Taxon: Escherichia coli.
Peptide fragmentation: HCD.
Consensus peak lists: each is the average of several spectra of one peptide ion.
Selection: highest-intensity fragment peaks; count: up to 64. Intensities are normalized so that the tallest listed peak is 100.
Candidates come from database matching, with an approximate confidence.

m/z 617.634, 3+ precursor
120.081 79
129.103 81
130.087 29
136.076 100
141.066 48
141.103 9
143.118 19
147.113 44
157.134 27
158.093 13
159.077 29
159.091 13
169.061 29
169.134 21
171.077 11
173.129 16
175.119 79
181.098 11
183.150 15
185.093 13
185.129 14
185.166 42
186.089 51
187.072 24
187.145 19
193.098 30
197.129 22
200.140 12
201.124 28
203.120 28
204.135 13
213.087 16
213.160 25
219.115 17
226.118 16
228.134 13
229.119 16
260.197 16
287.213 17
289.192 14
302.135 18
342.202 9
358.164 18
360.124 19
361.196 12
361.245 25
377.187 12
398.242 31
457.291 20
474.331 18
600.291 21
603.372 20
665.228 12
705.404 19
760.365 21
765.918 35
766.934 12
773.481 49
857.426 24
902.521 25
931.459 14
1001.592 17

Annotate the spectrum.
y1-H2O	129.103
b2	186.089
y7	773.481
y1	147.113
y1-NH3	130.087
b2-NH3	169.061
y8	902.521
y3	361.245
y5	603.372
int PDM[+15.9949]	360.124
y4	474.331
y9	1001.592
y2	260.197
a2	158.093
int PDM[+15.9949]SAM[+15.9949]	665.228

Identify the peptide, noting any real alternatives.
* ANPDM[+15.9949]SAM[+15.9949]VEGIELTLK (99%)

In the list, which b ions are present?
b2.